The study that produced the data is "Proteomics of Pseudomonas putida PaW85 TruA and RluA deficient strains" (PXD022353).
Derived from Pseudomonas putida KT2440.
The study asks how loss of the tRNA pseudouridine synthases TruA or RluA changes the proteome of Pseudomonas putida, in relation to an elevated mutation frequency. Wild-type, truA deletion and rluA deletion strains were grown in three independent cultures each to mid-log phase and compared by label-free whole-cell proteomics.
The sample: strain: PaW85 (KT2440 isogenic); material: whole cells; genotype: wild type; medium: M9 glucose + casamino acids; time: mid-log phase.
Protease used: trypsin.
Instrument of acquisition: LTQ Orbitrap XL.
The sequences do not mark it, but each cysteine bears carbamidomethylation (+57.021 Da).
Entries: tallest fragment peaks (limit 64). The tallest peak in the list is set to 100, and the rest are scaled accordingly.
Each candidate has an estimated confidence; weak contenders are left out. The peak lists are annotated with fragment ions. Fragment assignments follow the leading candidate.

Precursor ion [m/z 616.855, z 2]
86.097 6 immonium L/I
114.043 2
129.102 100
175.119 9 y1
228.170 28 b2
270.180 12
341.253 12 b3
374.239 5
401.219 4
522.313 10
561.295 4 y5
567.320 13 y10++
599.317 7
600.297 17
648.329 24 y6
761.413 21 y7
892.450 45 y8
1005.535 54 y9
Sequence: VKIMLSGEVTR
Conf.: 99%
PTMs: none
Formula: C53H97N15O16S
Monoisotopic mass: 1231.6958 Da
Matched intensity: 58%
Species: Pseudomonas putida
Neutral mass: 1231.695 Da